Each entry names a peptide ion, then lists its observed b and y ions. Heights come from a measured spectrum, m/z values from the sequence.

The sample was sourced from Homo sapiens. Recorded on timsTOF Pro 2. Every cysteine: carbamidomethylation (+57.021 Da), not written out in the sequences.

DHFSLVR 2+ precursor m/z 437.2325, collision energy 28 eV
253.09 393 b2
387.27 79 y3
400.16 440 b3
474.30 480 y4
621.37 999 y5

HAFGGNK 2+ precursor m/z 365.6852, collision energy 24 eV
209.10 999 b2
261.16 342 y2
318.18 329 y3
356.17 150 b3
375.20 807 y4
413.19 725 b4
470.21 383 b5
522.27 588 y5
584.26 342 b6
593.30 972 y6

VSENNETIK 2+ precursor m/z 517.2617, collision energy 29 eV
361.24 500 y3
430.19 324 b4
490.29 716 y4
604.33 391 y5
673.28 135 b6
718.37 661 y6
774.33 149 b7
847.42 783 y7
934.45 999 y8

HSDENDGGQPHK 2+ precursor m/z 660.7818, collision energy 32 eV
225.10 424 b2
284.17 272 y2
340.13 454 b3
381.22 999 y3
469.17 101 b4
583.21 363 b5
623.33 272 y6
698.24 414 b6
738.35 444 y7
852.40 252 y8
940.34 262 b9
1037.39 414 b10
1096.47 494 y10
1183.50 303 y11

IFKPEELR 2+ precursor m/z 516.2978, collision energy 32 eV
417.25 128 y3
546.29 108 y4
643.34 999 y5
771.44 282 y6
918.50 343 y7

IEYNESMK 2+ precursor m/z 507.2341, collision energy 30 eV
243.13 932 b2
365.19 266 y3
494.23 533 y4
520.24 266 b4
608.27 233 y5
771.33 999 y6
900.38 233 y7

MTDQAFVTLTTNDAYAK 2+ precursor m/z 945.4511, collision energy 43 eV
348.12 588 b3
381.21 733 y3
452.25 466 y4
476.18 599 b4
547.22 566 b5
567.28 278 y5
681.32 322 y6
694.29 444 b6
782.37 788 y7
793.35 422 b7
883.42 477 y8
894.40 710 b8
996.50 289 y9
1097.55 999 y10
1108.53 266 b10
1196.62 289 y11
1343.68 266 y12

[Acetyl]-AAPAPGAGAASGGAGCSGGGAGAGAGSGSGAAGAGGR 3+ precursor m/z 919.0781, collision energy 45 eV
282.14 711 b3
353.18 802 b4
360.20 681 y4
417.22 166 y5
450.23 802 b5
452.72 954 y12^2
488.26 818 y6
516.74 696 y14^2
552.26 969 y15^2
559.29 545 y7
578.29 151 b7
580.77 666 y16^2
616.29 999 y17^2
616.32 515 y8
701.82 605 y20^2
703.35 500 y9
706.35 424 b9
760.37 484 y10
825.36 772 y22^2
847.40 439 y11
904.42 560 y12
946.41 424 y26^2
975.46 545 y13
1032.48 439 y14
1089.47 318 y30^2
1103.52 151 y15
1106.52 166 b15
1160.54 166 y16
1202.03 818 y33^2
1288.60 515 y18